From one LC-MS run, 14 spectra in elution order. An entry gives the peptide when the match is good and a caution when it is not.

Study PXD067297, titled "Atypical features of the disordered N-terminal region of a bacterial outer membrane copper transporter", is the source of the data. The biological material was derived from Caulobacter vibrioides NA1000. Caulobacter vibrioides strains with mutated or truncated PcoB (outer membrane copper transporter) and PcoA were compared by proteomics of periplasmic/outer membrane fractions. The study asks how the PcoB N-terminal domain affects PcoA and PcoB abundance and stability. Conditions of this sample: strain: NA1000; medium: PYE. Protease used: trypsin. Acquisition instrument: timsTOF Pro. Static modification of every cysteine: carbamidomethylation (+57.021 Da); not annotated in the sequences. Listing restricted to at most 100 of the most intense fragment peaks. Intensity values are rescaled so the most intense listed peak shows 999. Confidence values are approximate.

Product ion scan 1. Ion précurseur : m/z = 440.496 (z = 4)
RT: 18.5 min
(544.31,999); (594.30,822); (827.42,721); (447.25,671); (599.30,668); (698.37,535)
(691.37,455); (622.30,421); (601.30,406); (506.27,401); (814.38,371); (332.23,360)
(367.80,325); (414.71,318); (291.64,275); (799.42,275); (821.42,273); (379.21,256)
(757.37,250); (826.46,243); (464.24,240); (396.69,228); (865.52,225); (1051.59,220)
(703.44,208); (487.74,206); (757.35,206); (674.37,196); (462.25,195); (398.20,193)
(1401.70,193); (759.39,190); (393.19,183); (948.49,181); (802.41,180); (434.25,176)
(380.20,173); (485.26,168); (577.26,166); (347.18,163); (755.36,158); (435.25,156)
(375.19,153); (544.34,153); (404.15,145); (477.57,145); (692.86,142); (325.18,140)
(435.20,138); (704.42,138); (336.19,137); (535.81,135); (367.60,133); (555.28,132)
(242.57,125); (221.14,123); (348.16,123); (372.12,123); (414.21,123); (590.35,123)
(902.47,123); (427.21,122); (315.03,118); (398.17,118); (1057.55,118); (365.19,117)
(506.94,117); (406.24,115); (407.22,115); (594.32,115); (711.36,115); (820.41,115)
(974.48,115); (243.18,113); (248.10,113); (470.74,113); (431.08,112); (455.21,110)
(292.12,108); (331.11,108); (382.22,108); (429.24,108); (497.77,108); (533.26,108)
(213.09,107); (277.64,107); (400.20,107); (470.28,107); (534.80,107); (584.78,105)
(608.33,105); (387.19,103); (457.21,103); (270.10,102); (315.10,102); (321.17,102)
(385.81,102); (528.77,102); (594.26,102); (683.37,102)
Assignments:
332.23 y3+ +GKK
447.25 y4+ +D
544.31 y5+ +P
691.37 y6+ +F
820.41 y7+ +E
528.77 y9++ +HV
759.39 y13++
380.20 y13++++
470.28 b8++
534.80 b9++ +E
608.33 b10++ +F
429.24 y4-H2O+
802.41 y7-H2O+
Putative peptide: IKPQVHHVEFPDGKK
Confidence in the match: almost certain, 99%
Intensity explained: 18% | Cleavages seen: 7 of 14 | Protein match: Adenosylhomocysteinase (ahcY, Q9ABH0) | Measured neutral mass: 1757.955 Da

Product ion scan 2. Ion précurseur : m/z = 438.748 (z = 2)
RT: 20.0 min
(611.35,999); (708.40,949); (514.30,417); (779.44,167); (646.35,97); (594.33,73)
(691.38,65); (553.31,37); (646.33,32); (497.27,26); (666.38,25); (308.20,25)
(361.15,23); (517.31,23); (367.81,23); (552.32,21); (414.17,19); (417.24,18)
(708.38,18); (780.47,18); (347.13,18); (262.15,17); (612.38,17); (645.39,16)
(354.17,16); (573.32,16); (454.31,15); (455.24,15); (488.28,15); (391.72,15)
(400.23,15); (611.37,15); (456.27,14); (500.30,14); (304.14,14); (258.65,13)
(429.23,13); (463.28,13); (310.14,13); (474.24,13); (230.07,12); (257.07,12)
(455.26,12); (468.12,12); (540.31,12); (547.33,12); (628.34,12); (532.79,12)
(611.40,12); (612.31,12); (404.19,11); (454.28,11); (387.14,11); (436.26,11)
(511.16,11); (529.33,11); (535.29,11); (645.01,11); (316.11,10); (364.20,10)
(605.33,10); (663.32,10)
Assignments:
417.24 y3+ +IER
514.30 y4+ +P
611.35 y5+ +P
708.40 y6+ +P
779.44 y7+ +A
497.27 y4-NH3+
691.38 y6-NH3+
308.20 internal-PPI
Putative peptide: PAPPPIER
Confidence in the match: almost certain, 99%
Intensity explained: 74% | Cleavages seen: 5 of 7 | Protein match: Uncharacterized protein (CCNA_02091, A0A0H3C8X9) | Measured neutral mass: 875.481 Da

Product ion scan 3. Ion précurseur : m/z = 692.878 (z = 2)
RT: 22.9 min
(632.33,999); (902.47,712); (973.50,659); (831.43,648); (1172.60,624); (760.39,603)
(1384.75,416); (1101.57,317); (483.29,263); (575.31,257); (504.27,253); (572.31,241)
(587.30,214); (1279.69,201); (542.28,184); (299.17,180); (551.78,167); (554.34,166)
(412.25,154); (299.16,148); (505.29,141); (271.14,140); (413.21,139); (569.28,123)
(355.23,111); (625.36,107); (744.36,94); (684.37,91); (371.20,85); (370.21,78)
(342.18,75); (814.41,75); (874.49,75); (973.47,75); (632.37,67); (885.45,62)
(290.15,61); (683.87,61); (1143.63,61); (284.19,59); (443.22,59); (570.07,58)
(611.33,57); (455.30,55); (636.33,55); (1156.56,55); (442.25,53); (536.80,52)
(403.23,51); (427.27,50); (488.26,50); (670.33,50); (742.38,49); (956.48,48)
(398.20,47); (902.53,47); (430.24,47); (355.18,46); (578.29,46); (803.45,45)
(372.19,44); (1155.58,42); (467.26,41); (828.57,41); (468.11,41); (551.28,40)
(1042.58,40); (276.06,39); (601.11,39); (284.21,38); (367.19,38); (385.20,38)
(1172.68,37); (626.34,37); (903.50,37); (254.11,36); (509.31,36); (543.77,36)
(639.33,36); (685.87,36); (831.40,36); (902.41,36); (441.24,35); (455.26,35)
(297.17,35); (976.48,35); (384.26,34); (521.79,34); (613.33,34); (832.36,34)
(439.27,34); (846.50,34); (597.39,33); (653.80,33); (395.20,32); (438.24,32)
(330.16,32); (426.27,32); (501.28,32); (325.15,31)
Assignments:
290.15 y2+ +DR
403.23 y3+ +L
504.27 y4+ +T
575.31 y5+ +A
632.33 y6+ +G
760.39 y7+ +Q
831.43 y8+ +A
902.47 y9+ +A
973.50 y10+ +A
1101.57 y11+ +Q
551.28 y11++
1172.60 y12+ +A
636.33 y13++ +V
284.19 b3+ +IVA
412.25 b4+ +Q
483.29 b5+ +A
625.36 b7+ +AA
742.38 y7-H2O+
372.19 y7-NH3++
814.41 y8-NH3+
885.45 y9-NH3+
443.22 y9-NH3++
956.48 y10-NH3+
542.28 y11-H2O++
1155.58 y12-NH3+
578.29 y12-NH3++
683.87 parent-H2O++
684.37 parent-NH3++
1384.75 parent+
271.14 internal-AQA
299.17 internal-VAQ
342.18 internal-AQAA
370.21 internal-VAQA
Putative peptide: IVAQAAAQGATLDR
Confidence in the match: almost certain, 99%
Intensity explained: 64% | Cleavages seen: 12 of 13 | Protein match: Threo-3-hydroxyaspartate ammonia-lyase (CCNA_03203, A0A0H3CCI7) | Measured neutral mass: 1383.741 Da

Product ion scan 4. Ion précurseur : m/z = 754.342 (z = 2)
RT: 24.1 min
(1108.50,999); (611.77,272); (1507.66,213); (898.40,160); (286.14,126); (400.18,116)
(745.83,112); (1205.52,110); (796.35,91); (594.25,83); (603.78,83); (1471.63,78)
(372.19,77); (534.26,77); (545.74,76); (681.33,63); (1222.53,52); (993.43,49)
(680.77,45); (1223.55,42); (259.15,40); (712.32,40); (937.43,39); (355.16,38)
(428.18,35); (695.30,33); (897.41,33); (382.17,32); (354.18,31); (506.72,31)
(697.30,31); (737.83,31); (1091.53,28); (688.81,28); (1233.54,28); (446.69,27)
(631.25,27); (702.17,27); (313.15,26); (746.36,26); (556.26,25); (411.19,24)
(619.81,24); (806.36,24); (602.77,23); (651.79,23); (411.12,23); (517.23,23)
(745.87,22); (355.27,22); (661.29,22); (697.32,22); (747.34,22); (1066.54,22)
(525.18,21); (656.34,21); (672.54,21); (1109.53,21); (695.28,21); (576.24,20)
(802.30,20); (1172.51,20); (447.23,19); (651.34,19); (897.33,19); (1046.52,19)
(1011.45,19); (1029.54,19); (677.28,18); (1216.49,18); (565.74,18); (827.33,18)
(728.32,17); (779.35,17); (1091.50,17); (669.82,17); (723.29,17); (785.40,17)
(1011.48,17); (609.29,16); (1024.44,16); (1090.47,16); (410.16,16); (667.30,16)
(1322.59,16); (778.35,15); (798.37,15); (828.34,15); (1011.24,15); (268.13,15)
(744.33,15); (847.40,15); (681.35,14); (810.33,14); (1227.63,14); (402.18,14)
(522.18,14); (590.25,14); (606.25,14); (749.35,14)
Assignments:
447.23 y4+
534.26 y5+ +S
681.33 y6+ +F
796.35 y7+ +D
897.41 y8+ +T
1011.45 y9+ +N
1108.50 y10+ +P
1222.53 y11+ +N
611.77 y11++
286.14 b3+ +DGL
400.18 b4+ +N
712.32 b7+ +PNT
517.23 y5-NH3+
778.35 y7-H2O+
993.43 y9-H2O+
1090.47 y10-H2O+
545.74 y10-H2O++
1205.52 y11-NH3+
602.77 y11-H2O++
268.13 b3-H2O+
382.17 b4-H2O+
594.25 b6-NH3+
695.30 b7-NH3+
810.33 b8-NH3+
372.19 a4+
745.83 parent-NH3++
1507.66 parent+
313.15 internal-PNT
428.18 internal-PNTD
Putative peptide: DGLNPNTDFSQGSR
Confidence in the match: almost certain, 99%
Intensity explained: 61% | Cleavages seen: 8 of 13 | Protein match: TonB-dependent outer membrane receptor ChvT (chvT, A0A0H3CCA6) | Measured neutral mass: 1506.669 Da

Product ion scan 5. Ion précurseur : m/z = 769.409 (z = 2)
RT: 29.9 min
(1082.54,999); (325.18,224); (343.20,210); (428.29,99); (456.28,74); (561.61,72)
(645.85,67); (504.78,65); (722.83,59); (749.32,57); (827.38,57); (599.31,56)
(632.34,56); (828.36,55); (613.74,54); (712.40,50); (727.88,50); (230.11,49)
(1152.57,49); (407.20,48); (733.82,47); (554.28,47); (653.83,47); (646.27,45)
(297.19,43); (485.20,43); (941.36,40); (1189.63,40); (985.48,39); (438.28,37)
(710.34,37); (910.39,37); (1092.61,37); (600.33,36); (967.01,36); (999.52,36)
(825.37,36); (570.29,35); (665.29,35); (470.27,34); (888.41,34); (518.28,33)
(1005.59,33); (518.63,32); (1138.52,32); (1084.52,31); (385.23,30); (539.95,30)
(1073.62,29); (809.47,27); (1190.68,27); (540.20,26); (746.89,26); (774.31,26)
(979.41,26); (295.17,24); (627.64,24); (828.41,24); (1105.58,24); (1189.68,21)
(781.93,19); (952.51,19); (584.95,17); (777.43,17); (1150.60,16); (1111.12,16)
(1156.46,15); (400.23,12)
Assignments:
888.41 y8+
985.48 y9+ +P
1082.54 y10+ +P
230.11 b3+ +AAS
343.20 b4+ +I
456.28 b5+ +L
407.20 y7-H2O++
645.85 y12-H2O++
325.18 b4-H2O+
438.28 b5-H2O+
428.29 a5+
Putative peptide: AASILPPGAQQPTMR
Confidence in the match: about even, 55%
Measured neutral mass: 1536.803 Da

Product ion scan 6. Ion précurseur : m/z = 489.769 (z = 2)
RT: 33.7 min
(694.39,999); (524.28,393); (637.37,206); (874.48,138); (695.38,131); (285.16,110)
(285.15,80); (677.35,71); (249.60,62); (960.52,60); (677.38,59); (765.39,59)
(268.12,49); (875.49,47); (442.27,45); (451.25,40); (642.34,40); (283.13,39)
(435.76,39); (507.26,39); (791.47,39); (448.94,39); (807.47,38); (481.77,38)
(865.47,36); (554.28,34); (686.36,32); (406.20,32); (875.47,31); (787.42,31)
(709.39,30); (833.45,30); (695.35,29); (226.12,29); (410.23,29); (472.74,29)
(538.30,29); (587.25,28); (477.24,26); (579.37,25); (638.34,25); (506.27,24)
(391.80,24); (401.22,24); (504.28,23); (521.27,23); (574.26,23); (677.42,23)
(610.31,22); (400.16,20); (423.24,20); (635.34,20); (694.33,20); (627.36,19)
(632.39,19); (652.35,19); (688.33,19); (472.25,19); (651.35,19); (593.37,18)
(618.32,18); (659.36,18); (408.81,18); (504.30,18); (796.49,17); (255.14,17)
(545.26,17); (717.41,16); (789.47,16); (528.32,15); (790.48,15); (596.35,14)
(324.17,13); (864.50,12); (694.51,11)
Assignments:
524.28 y4+
637.37 y5+ +L
694.39 y6+ +G
807.47 y7+ +L
864.50 y8+ +G
285.16 b3+ +NGL
506.27 y4-H2O+
507.26 y4-NH3+
677.35 y6-NH3+
789.47 y7-H2O+
324.17 b4-H2O+
538.30 b6-H2O+
686.36 b7-NH3+
Putative peptide: NGLGLTFTR
Confidence in the match: almost certain, 99%
Intensity explained: 50% | Cleavages seen: 5 of 8 | Protein match: Membrane protein insertase YidC (yidC, B8H1E8) | Measured neutral mass: 977.523 Da

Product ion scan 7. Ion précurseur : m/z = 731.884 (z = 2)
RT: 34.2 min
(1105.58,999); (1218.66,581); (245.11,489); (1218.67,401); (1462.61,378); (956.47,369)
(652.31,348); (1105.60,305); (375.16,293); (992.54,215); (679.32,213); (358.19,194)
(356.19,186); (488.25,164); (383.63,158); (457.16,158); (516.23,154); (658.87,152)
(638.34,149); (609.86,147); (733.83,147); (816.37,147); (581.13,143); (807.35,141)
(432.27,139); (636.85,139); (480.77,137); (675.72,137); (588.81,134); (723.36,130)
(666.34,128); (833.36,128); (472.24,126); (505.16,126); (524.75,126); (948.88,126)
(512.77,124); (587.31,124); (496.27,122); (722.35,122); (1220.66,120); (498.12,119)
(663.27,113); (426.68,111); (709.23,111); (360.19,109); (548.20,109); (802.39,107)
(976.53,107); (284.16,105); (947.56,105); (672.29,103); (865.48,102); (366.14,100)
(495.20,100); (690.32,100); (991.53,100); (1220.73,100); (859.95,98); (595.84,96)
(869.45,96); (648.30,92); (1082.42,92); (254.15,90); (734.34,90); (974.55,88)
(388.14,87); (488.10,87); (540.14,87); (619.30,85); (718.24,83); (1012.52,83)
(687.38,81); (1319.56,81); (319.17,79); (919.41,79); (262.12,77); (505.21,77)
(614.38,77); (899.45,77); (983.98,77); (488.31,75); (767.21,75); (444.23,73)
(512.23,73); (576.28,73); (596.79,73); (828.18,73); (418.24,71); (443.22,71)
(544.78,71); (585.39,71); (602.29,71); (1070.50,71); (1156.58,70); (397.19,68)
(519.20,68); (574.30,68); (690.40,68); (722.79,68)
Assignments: no assignments
Putative peptide: no reliable match
Measured neutral mass: 1461.753 Da

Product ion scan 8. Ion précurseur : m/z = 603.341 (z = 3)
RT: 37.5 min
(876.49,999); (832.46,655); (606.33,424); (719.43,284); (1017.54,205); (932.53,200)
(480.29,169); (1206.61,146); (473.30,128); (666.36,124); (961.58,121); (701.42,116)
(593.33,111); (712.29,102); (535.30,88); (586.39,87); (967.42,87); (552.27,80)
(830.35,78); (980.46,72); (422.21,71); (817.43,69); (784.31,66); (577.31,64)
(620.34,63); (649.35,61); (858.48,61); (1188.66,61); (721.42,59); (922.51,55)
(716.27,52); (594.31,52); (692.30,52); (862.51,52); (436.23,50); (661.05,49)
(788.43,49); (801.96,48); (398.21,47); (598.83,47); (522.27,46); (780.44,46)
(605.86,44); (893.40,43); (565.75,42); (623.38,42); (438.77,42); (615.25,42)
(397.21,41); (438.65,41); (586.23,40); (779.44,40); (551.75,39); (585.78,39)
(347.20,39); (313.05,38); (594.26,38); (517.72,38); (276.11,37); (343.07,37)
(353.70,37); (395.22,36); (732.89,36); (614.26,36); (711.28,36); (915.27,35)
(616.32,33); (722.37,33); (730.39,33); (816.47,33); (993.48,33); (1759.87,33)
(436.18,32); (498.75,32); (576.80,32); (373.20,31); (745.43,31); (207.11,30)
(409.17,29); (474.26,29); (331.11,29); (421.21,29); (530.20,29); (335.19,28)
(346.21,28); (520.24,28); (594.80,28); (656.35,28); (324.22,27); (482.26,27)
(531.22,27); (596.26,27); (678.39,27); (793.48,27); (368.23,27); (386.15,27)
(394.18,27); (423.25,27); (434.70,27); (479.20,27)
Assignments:
480.29 y4+
666.36 y6+ +AD
779.44 y7+ +L
876.49 y8+ +P
436.23 b5+
535.30 b6+ +V
606.33 b7+ +A
719.43 b8+ +L
932.53 b10+ +NV
577.31 y5-H2O+
858.48 y8-H2O+
593.33 y11-NH3++
678.39 y13-NH3++
701.42 b8-H2O+
656.35 b14-NH3++
397.21 internal-PLAD
Putative peptide: GGHAIVALNVPLADPVHK
Confidence in the match: highly likely, 90%
Intensity explained: 38% | Cleavages seen: 8 of 17 | Protein match: ATP-dependent zinc metalloprotease FtsH (ftsH, B8H444) | Measured neutral mass: 1807.001 Da

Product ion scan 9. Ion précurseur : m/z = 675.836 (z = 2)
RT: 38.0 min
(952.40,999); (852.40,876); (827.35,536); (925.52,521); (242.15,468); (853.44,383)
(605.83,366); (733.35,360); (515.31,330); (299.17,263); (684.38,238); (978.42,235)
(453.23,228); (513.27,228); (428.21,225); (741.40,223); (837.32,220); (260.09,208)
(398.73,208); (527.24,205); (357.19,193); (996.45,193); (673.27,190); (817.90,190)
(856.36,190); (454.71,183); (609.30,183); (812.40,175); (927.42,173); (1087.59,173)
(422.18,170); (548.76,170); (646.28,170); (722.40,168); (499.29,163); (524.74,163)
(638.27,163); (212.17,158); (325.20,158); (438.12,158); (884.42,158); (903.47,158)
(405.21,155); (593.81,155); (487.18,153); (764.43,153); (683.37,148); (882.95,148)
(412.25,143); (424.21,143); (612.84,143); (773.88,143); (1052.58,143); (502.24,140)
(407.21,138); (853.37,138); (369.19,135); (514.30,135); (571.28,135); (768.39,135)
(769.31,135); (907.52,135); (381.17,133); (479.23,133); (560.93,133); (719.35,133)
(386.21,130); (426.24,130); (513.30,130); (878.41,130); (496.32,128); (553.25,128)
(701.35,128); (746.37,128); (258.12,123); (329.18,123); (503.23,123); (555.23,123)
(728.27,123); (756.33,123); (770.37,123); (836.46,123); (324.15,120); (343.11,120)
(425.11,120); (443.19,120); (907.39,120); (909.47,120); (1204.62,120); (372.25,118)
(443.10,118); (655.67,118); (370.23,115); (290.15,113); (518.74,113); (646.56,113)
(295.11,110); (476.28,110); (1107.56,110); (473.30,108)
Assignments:
555.23 y4+
852.40 y7+ +PSL
996.45 y9+ +GS
242.15 b3+ +AAV
412.25 b5+ +IG
499.29 b6+ +S
683.37 b8+ +PS
1087.59 b11+ +LQY
978.42 y9-H2O+
Putative peptide: AAVIGSPSLQYMN
Confidence in the match: more likely than not, 70%
Measured neutral mass: 1349.657 Da

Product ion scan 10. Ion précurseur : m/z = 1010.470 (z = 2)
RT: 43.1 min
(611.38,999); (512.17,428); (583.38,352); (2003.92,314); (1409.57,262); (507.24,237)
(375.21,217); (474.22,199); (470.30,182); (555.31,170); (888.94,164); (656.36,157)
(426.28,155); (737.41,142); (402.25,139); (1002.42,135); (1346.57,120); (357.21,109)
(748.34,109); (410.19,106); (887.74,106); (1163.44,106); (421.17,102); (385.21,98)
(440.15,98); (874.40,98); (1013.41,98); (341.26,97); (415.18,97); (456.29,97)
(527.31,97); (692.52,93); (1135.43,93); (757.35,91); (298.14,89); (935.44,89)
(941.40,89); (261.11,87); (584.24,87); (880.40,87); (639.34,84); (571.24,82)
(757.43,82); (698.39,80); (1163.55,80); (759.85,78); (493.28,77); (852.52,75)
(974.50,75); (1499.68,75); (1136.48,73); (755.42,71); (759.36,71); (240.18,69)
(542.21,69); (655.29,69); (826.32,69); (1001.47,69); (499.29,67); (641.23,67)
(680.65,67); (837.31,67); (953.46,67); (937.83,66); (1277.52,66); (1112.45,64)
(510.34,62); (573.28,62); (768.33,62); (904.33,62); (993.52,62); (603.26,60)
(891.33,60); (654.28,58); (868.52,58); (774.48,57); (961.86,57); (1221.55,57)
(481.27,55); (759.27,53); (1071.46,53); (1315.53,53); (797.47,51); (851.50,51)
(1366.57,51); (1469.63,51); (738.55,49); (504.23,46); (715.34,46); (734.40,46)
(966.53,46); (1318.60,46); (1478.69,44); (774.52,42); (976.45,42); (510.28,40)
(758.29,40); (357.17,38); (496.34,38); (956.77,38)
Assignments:
410.19 y3+ +YLD
507.24 y4+ +P
654.28 y5+ +M(ox)
768.33 y6+ +N
1409.57 y13+
611.38 b6+
966.53 b10+
583.38 a6+
1001.47 parent-H2O++
Putative peptide: LLIDGVPSNGNDGNM(ox)PYLD
Confidence in the match: highly likely, 85%
Intensity explained: 21% | Cleavages seen: 6 of 18 | Protein match: TonB-dependent receptor (CCNA_01859, A0A0H3C8C8) | Measured neutral mass: 2018.925 Da

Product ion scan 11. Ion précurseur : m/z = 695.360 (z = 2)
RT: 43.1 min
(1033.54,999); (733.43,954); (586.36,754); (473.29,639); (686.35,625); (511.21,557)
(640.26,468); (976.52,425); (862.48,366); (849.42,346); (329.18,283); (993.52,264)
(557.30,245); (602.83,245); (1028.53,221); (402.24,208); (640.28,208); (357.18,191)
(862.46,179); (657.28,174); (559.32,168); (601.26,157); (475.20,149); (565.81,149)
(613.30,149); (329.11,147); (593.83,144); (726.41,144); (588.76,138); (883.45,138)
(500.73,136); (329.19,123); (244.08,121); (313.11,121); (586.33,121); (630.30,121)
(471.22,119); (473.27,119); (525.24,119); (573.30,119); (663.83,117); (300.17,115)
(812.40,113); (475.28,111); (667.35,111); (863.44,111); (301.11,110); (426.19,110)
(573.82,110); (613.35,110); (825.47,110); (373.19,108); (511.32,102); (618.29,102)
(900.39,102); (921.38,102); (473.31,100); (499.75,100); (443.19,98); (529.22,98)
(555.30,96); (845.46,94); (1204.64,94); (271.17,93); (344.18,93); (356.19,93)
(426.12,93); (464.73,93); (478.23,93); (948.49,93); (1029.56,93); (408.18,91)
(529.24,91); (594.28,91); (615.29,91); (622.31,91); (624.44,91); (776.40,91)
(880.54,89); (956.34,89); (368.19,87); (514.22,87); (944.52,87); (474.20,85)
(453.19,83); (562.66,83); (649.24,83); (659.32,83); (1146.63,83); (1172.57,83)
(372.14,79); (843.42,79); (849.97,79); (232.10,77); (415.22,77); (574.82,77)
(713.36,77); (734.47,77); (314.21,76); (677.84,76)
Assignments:
402.24 y3+ +NIR
473.29 y4+ +A
586.36 y5+ +L
733.43 y6+ +F
862.48 y7+ +Q(deam)
976.52 y8+ +N
1033.54 y9+ +G
1146.63 y10+ +L
573.82 y10++
357.18 b4+
657.28 b7+ +GNQ(deam)
271.17 y2-NH3+
845.46 y7-NH3+
593.83 y11-NH3++
511.21 b6-NH3+
640.26 b7-NH3+
900.39 b9-NH3+
686.35 parent-H2O++
301.11 internal-GNQ(deam)
Putative peptide: GEGLGNQ(deam)FLANIR
Confidence in the match: almost certain, 98%
Intensity explained: 43% | Cleavages seen: 8 of 12 | Protein match: Ribosome-binding ATPase YchF (ychF, A0A0H3C709) | Measured neutral mass: 1388.705 Da

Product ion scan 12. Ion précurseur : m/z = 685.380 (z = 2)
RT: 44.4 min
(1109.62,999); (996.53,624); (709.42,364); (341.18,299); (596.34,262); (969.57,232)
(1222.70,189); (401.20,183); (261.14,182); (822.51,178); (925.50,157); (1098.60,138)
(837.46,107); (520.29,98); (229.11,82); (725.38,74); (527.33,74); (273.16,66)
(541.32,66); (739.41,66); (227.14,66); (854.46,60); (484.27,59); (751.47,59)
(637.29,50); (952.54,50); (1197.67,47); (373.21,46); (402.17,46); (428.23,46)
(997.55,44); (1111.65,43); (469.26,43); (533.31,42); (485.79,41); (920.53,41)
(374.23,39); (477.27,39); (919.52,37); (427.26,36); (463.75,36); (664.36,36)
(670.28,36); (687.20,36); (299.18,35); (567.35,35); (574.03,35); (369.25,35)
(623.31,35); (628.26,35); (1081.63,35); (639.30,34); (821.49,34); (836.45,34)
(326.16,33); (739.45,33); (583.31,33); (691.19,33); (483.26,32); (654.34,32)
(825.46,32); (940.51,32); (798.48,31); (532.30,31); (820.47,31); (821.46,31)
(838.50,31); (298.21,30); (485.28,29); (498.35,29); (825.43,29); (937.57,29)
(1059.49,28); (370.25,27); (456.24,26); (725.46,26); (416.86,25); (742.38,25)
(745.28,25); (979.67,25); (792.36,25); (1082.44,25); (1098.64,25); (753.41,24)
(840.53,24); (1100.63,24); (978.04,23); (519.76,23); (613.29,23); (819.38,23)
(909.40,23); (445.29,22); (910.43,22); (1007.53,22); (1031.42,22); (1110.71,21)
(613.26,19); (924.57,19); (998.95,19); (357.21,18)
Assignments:
261.14 y2+ +IE
374.23 y3+ +L
969.57 y9+
485.28 y9++
1098.60 y10+ +E
1197.67 y11+ +V
401.20 b4+
613.29 b6+ +PD
854.46 b8+ +KI
925.50 b9+ +A
996.53 b10+ +A
1109.62 b11+ +L
1222.70 b12+ +I
952.54 y9-NH3+
836.45 b8-H2O+
373.21 a4+
1081.63 a11+
298.21 internal-ALI
357.21 internal-DKI
596.34 internal-PDKIAA
Putative peptide: TAVEPDKIAALIE
Confidence in the match: almost certain, 99%
Intensity explained: 48% | Cleavages seen: 9 of 12 | Protein match: Chaperone protein dnaK (CCNA_01543, A0A0H3C6X4) | Measured neutral mass: 1368.745 Da

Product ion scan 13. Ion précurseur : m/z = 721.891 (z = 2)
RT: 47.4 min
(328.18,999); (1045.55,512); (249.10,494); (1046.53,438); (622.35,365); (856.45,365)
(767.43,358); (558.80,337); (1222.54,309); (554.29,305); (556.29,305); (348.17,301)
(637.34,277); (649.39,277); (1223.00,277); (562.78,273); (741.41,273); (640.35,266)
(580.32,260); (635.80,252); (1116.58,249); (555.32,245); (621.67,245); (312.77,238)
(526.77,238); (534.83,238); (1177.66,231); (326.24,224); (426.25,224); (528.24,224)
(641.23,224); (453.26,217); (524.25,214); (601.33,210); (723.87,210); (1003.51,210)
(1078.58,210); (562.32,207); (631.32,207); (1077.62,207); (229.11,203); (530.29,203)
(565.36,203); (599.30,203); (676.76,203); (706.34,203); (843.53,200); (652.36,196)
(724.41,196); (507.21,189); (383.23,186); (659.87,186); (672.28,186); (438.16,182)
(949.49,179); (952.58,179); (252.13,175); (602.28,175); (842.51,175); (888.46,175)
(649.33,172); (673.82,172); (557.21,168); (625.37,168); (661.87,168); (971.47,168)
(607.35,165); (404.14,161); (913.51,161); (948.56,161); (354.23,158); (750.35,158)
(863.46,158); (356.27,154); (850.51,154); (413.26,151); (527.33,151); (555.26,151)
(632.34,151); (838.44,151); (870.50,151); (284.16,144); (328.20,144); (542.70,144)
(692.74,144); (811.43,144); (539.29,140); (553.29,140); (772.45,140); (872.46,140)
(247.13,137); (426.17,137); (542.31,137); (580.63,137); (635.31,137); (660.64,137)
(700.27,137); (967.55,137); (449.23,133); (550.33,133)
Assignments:
348.17 y3+ +VTE
449.23 y4+ +T
562.32 y5+ +I
888.46 y9+
328.18 b3+ +DIV
555.32 b5+ +IN
652.36 b6+ +P
863.46 b9-H2O+
1078.58 b11-NH3+
1177.66 b12-NH3+
Putative peptide: DIVINPAGTITVTE
Confidence in the match: more likely than not, 70%
Measured neutral mass: 1441.767 Da

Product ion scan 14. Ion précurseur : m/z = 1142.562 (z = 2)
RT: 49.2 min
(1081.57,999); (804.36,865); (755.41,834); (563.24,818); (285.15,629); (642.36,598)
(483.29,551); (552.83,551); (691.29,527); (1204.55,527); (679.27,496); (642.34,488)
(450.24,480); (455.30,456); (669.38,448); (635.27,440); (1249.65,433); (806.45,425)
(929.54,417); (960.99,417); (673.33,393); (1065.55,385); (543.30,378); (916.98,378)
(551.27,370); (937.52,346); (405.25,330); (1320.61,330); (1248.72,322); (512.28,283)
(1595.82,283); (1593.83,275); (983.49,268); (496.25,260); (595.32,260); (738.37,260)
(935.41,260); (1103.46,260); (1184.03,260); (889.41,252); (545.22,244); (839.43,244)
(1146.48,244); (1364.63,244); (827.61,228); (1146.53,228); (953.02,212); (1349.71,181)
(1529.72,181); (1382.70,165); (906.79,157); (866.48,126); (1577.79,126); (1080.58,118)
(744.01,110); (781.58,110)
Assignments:
563.24 y5+
691.29 y7+ +GA
804.36 y8+ +I
935.41 y9+ +M
1204.55 y12+ +PAT
1529.72 y15+ +PLD
285.15 b3+ +VNA
483.29 b5+ +VV
755.41 b8+ +QGS
1080.58 b11+ +PLD
1349.71 b14+ +PAT
1593.83 b16+ +MI
545.22 y5-H2O+
738.37 b8-NH3+
455.30 a5+
Putative peptide: VNAVVQGSPLDPATMIGAQASEE
Confidence in the match: highly likely, 90%
Intensity explained: 33% | Cleavages seen: 8 of 22 | Protein match: Aldehyde dehydrogenase (CCNA_03695, A0A0H3CCV8) | Measured neutral mass: 2283.109 Da